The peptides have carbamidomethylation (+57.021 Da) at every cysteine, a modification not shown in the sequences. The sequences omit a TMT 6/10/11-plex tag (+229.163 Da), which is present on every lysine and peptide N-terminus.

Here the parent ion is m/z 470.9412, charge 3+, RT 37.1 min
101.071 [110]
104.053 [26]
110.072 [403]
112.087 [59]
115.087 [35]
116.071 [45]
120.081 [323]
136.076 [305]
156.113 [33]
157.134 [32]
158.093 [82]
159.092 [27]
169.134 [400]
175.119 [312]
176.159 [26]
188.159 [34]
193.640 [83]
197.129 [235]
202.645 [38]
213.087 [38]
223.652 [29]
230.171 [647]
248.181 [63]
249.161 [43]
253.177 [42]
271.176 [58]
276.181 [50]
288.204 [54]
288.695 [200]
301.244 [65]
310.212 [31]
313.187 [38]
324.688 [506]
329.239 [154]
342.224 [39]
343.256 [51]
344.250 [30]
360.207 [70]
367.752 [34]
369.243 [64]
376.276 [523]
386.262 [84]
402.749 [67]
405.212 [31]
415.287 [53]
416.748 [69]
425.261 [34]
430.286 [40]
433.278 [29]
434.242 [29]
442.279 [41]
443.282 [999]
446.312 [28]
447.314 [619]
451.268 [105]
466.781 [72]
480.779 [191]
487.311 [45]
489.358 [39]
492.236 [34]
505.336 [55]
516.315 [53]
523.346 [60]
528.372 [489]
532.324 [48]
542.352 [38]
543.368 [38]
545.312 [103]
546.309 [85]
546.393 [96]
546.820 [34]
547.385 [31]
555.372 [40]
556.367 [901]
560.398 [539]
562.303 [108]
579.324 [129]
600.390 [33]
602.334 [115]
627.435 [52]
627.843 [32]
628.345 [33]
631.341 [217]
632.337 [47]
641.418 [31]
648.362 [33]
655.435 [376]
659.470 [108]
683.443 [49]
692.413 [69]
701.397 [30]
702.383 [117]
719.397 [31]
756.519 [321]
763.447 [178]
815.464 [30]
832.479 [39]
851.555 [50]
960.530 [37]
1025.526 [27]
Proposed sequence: RFN[+0.9840]ALQYLR (confident, 98%)
Precursor mass error: +2.5 ppm
Intensity explained: 32%
Cleavages seen: 7 of 8
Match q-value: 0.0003
From protein: Lumican (LUM, P51884)
Organism: Homo sapiens
Neutral mass: 1409.802 Da
Residues the ladder does not order: F2-N3
Fragment annotation: 230.171 whole tag; 324.688 b3^2; 120.081 F immonium; 175.119 y1; 136.076 Y immonium; 631.341 b3-17; 480.779 b6^2; 763.447 y6; 579.324 y4; 702.383 b4-17; 101.071 Q immonium; 562.303 b7^2; 451.268 y3; 193.640 b1^2; 158.093 y1-17; 360.207 b4^2; 692.413 y5; 416.748 b5^2; 112.087 R-17 immonium; 271.176 y2-17; 288.204 y2; 516.315 b2-17; 832.479 b5; 313.187 ALQ internal; 648.362 b3; 719.397 b4; 405.212 LQY internal; 815.464 b5-17; 701.397 b4-18; 434.242 y3-17; 1025.526 y8

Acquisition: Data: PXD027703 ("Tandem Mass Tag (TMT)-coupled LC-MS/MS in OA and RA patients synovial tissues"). The sample was sourced from Homo sapiens. The sample: run type: fraction series; material: synovial tissue; mixed groups: rheumatoid arthritis pools and osteoarthritis pools; extract: high pH reversed-phase peptide fraction. Digest: trypsin. Fragmentation by HCD; spectra measured on Q Exactive.